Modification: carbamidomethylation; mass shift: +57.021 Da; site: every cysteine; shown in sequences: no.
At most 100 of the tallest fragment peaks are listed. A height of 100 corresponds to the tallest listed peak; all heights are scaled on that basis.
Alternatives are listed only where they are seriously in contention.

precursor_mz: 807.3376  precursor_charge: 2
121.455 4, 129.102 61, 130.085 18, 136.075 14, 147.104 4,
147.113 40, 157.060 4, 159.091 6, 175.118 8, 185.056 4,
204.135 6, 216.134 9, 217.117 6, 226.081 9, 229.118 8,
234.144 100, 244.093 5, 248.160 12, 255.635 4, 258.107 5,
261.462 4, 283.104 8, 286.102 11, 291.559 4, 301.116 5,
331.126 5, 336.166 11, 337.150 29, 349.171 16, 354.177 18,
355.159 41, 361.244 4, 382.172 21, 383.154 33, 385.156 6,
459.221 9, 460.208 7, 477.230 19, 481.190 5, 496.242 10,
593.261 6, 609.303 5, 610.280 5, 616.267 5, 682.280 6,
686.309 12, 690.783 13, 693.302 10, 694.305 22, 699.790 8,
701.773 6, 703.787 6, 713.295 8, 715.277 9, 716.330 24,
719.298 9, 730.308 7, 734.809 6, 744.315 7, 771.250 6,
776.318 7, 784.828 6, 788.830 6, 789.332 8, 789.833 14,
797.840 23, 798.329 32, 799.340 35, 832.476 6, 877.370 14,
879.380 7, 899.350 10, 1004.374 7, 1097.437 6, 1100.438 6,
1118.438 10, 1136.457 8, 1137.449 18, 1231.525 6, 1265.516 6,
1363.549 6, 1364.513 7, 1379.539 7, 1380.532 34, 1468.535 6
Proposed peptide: unassigned

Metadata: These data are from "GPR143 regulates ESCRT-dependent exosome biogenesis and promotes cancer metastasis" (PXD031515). In terms of species, the sample is from Homo sapiens. The mass spectrometer used for acquisition was Q Exactive.